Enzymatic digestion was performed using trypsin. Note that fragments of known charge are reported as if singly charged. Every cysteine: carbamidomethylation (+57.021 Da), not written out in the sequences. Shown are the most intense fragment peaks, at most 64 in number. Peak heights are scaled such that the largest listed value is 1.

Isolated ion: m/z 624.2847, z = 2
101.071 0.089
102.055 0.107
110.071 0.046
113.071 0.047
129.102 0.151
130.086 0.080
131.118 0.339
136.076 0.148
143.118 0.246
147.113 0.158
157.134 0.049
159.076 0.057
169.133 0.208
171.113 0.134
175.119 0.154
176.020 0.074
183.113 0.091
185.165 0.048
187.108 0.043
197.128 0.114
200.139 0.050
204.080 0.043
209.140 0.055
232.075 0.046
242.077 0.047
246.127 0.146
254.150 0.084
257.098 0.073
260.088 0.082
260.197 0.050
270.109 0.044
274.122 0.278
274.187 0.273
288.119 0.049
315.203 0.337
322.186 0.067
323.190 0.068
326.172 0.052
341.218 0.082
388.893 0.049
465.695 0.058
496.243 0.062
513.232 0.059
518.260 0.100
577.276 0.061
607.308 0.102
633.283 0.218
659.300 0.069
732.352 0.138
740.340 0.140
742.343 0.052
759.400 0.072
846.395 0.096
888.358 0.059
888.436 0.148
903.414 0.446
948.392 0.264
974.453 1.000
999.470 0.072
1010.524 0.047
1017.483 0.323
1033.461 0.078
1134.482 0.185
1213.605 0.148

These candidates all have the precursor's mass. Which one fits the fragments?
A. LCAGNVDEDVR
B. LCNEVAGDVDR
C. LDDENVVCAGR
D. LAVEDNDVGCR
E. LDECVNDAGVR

Candidate A. Matched b and y ions by option: 10 for A, 4 for B, 2 for C, 2 for D and 3 for E.

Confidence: fairly confident
Marked peaks:
ion	m/z
imm. E	102.055
y1	175.119
a2	246.127
b2	274.122
y2	274.187
y4	518.260
y5	633.283
y6	732.352
y7	846.395
y8	903.414
y9	974.453
y10	1134.482